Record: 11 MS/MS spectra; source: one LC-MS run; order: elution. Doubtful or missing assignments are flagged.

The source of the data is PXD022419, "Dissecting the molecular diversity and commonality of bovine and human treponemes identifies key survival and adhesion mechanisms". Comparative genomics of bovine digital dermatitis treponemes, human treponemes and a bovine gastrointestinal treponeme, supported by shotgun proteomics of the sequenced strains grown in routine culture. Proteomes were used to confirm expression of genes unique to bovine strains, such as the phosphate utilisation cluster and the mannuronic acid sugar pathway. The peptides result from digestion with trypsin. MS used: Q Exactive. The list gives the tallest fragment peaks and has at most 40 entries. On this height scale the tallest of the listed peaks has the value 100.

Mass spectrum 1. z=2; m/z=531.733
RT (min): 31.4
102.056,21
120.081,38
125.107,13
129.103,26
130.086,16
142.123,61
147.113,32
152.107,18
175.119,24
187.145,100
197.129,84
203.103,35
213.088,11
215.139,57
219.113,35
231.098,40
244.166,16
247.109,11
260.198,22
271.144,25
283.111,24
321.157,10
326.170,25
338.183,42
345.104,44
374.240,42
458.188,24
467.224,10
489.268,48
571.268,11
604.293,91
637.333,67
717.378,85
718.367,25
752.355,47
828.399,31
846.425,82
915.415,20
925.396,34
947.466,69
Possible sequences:
- M[Oxidation]YDGIEYR, 99%
Molecular formula: C46H67N11O16S; Residues whose order the peaks leave open: G4-I5
Fragment assignments: 102.056 (E immonium); 175.119 (y1); 247.109 (b2-CH4SO); 283.111 (a2); 321.157 (y2-NH3); 338.183 (y2); 467.224 (y3); 637.333 (y5); 752.355 (y6); 915.415 (y7)
Apparently also in the isolation window: ITEIDDNLK, 2+, precursor 530.78. Ions: 147.113 (y1); 215.139 (b2); 260.198 (y2); 374.240 (y3); 489.268 (y4); 604.293 (y5); 717.378 (y6); 947.466 (y8)

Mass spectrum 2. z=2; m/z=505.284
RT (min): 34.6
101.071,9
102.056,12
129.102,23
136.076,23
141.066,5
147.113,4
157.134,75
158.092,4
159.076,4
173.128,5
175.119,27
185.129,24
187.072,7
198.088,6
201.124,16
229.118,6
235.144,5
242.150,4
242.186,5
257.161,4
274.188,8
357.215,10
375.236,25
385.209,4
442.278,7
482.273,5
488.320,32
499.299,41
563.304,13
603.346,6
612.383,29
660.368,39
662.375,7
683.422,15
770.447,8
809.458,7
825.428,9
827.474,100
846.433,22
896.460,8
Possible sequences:
- IAYVTDSIK, 99%
Molecular formula: C46H76N10O15; Residues whose order the peaks leave open: T5-I8
Fragment assignments: 129.102 (y1-H2O); 136.076 (Y immonium); 147.113 (y1); 157.134 (a2); 185.129 (b2); 242.186 (y2-H2O); 563.304 (y5); 662.375 (y6); 825.428 (y7); 896.460 (y8)

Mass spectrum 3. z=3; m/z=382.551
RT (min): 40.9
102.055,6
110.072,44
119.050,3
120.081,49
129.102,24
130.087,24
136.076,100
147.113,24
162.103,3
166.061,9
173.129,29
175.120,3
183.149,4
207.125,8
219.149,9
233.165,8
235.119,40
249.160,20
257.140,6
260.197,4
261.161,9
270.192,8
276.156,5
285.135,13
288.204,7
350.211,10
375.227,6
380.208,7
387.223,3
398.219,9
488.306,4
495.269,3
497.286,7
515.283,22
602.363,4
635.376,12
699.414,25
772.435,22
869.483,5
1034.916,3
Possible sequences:
- LYPHFIVEK, 99%
Molecular formula: C57H84N12O13; Residues whose order the peaks leave open: L1-Y2
Fragment assignments: 102.055 (E immonium); 110.072 (H immonium); 120.081 (F immonium); 129.102 (y1-H2O); 130.087 (y1-NH3); 136.076 (Y immonium); 147.113 (y1); 207.125 (int(PH-CO)); 233.165 (int(FI-CO)); 235.119 (int(PH)); 249.160 (a2); 257.140 (int(HF-CO)); 261.161 (int(FI)); 276.156 (y2); 285.135 (int(HF)); 375.227 (y3); 398.219 (int(HFI)); 488.306 (y4); 495.269 (int(PHFI)); 497.286 (int(HFIV)); 635.376 (y5); 772.435 (y6); 869.483 (y7)

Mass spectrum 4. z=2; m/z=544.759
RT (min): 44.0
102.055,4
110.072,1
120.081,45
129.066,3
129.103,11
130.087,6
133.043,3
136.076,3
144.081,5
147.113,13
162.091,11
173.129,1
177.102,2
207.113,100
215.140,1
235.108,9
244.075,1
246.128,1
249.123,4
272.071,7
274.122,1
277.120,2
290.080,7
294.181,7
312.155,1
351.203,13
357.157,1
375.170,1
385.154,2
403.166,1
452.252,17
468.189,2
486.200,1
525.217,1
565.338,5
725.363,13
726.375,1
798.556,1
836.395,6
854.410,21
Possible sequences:
- SFEC[Carbamidomethyl]LTGFK, 99%
Molecular formula: C49H73N11O15S; Residues whose order the peaks leave open: S1-F2
Fragment assignments: 102.055 (E immonium); 120.081 (F immonium); 129.103 (y1-H2O); 130.087 (y1-NH3); 133.043 (C(cam) immonium); 147.113 (y1); 207.113 (a2); 215.140 (int(LT)); 235.108 (b2); 246.128 (int(C[Carbamidomethyl]L-CO)); 249.123 (int(FE-CO)); 272.071 (int(EC[Carbamidomethyl]-H2O)); 274.122 (int(C[Carbamidomethyl]L)); 277.120 (int(FE)); 290.080 (int(EC[Carbamidomethyl])); 294.181 (y2); 351.203 (y3); 357.157 (int(C[Carbamidomethyl]LT-H2O)); 375.170 (int(C[Carbamidomethyl]LT)); 385.154 (int(EC[Carbamidomethyl]L-H2O)); 403.166 (int(EC[Carbamidomethyl]L)); 452.252 (y4); 565.338 (y5); 725.363 (y6); 836.395 (y7-H2O); 854.410 (y7)

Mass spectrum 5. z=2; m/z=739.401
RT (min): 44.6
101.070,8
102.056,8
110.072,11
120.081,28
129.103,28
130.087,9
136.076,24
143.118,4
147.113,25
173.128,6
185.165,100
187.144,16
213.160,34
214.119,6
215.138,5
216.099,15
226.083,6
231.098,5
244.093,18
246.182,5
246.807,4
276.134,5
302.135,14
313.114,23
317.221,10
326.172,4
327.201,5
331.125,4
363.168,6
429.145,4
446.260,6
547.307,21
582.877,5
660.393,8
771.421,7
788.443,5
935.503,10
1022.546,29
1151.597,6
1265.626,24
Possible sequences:
- IVNESFQLTEAVK, 99%
Molecular formula: C66H108N16O22; Residues whose order the peaks leave open: I1-V2
Fragment assignments: 101.070 (Q immonium); 102.056 (E immonium); 120.081 (F immonium); 129.103 (y1-H2O); 130.087 (y1-NH3); 147.113 (y1); 185.165 (a2); 187.144 (int(LT-CO)); 213.160 (b2); 214.119 (int(VN)); 215.138 (int(LT)); 216.099 (int(NE-CO)); 226.083 (int(NE-H2O)); 231.098 (int(TE)); 244.093 (int(NE)); 246.182 (y2); 276.134 (int(FQ)); 302.135 (int(TEA)); 313.114 (int(NES-H2O)); 317.221 (y3); 327.201 (b3); 331.125 (int(NES)); 363.168 (int(SFQ)); 446.260 (y4); 547.307 (y5); 660.393 (y6); 771.421 (y7-NH3); 788.443 (y7); 935.503 (y8); 1022.546 (y9); 1151.597 (y10); 1265.626 (y11)

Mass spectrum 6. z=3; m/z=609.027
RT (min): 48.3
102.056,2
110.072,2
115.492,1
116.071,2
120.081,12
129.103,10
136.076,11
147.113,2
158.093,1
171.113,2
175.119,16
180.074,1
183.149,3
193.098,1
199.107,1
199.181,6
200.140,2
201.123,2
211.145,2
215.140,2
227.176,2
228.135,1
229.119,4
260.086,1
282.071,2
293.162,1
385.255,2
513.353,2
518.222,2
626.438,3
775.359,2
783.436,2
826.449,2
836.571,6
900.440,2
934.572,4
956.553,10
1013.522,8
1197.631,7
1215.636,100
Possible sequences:
- KSMEELGITPIIKPIR, 90%
Molecular formula: C82H145N21O23S; Residues whose order the peaks leave open: K1-G7, I8-T9, P10-I11, P14-I15
Fragment assignments: 102.056 (E immonium); 158.093 (y1-NH3); 175.119 (y1); 199.107 (b2-NH3); 385.255 (y3); 513.353 (y4); 626.438 (y5); 775.359 (b7); 836.571 (y7)

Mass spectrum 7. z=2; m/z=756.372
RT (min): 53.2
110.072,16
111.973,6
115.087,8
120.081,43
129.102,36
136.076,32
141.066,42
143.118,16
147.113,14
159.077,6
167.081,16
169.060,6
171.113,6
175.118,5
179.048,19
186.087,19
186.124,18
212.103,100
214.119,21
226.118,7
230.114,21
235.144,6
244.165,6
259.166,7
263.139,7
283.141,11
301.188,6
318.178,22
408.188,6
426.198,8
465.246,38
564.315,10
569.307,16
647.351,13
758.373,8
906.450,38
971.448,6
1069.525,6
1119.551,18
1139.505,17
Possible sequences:
- GTAVNVM[Oxidation]QMVFGNK, 75%
- GTAVNVMQM[Oxidation]VFGNK, 25%
Same sequence; the site is what is uncertain.
Fragment assignments, assuming the first: 120.081 (F immonium); 129.102 (y1-H2O); 141.066 (b2-H2O); 143.118 (int(AV-CO)); 147.113 (y1); 159.077 (b2); 171.113 (int(AV)); 186.124 (int(VN-CO)); 212.103 (b3-H2O); 214.119 (int(VN)); 230.114 (b3); 318.178 (y3); 426.198 (b5-NH3); 465.246 (y4); 564.315 (y5); 906.450 (y8-CH4SO); 1069.525 (y9)

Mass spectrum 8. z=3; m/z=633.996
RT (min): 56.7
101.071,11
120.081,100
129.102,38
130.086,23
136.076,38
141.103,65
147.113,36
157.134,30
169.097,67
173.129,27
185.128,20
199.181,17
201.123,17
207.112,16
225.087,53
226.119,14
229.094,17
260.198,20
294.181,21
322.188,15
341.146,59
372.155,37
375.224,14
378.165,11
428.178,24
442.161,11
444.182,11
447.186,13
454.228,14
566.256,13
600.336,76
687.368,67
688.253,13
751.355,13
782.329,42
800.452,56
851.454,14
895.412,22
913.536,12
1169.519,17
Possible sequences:
- NNNTEDLSVILSPQDLK, 99%
Molecular formula: C80H134N22O31; Residues whose order the peaks leave open: N3-T4, E5-D6, L7-V9, P13-Q14
Fragment assignments: 101.071 (Q immonium); 129.102 (y1-H2O); 130.086 (y1-NH3); 147.113 (y1); 229.094 (b2); 260.198 (y2); 341.146 (int(PQD)); 375.224 (y3); 428.178 (int(SPQD)); 444.182 (b4); 454.228 (int(PQDL)); 600.336 (y5); 687.368 (y6); 688.253 (b6); 800.452 (y7); 913.536 (y8)

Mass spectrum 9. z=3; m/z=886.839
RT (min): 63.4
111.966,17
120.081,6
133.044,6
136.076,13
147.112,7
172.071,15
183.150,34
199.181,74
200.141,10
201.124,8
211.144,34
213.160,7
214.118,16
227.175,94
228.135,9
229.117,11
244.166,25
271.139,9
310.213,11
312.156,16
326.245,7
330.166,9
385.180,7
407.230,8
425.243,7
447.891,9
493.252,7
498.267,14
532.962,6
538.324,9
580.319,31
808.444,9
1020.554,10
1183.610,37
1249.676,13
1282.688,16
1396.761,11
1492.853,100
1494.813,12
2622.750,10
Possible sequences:
- LLVETIGNVNLPIVYNVNIGHAAPK, 90%
Molecular formula: C122H200N32O34; Residues whose order the peaks leave open: E4-I13, N16-I19, G20-A23
Fragment assignments: 136.076 (Y immonium); 147.112 (y1); 172.071 (int(GN)); 183.150 (int(LP-CO)); 199.181 (a2); 201.124 (int(VE-CO)); 211.144 (int(LP)); 213.160 (int(LV)); 214.118 (int(NV)); 227.175 (b2); 228.135 (int(NL)); 229.117 (int(VE)); 244.166 (y2); 271.139 (int(GNV)); 310.213 (int(PIV)); 312.156 (int(VET-H2O)); 326.245 (b3); 330.166 (int(VET)); 385.180 (int(GNVN)); 538.324 (b5-H2O); 580.319 (y6); 1020.554 (y10); 1183.610 (y11); 1282.688 (y12)

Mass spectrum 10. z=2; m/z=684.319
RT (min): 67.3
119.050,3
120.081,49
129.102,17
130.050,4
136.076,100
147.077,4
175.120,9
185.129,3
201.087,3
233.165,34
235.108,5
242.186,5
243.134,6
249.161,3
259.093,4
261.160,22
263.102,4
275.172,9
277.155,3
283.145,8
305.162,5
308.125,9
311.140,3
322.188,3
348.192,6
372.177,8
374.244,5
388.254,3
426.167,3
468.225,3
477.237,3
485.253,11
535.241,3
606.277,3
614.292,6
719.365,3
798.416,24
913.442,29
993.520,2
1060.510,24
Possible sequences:
- SGYFDIAEYFR, 99%
Molecular formula: C65H86N14O19; Residues whose order the peaks leave open: S1-Y3, I6-A7
Fragment assignments: 120.081 (F immonium); 136.076 (Y immonium); 175.120 (y1); 185.129 (int(IA)); 201.087 (int(AE)); 235.108 (int(FD-CO)); 263.102 (int(FD)); 283.145 (int(YF-CO)); 305.162 (y2-NH3); 308.125 (b3); 311.140 (int(YF)); 322.188 (y2); 426.167 (int(YFD)); 468.225 (y3-NH3); 477.237 (int(IAEY)); 485.253 (y3); 614.292 (y4); 798.416 (y6); 913.442 (y7); 1060.510 (y8)

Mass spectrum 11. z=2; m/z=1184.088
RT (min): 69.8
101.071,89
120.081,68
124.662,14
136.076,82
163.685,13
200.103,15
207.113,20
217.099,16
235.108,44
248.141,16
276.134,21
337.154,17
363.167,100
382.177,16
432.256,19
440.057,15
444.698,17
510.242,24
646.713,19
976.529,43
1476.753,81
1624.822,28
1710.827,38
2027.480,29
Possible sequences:
- YAQFFSFGTNDLTQTTLGLSR, 90%
Molecular formula: C107H159N27O34; Residues whose order the peaks leave open: Y1-A2, F5-F7, G8-L12, T13-L17, G18-R21
Fragment assignments: 101.071 (Q immonium); 120.081 (F immonium); 136.076 (Y immonium); 200.103 (int(AQ)); 207.113 (a2); 217.099 (b2-H2O); 235.108 (b2); 248.141 (int(QF-CO)); 276.134 (int(QF)); 363.167 (b3); 382.177 (int(FFS)); 432.256 (y4); 510.242 (b4); 976.529 (y9); 1476.753 (y14)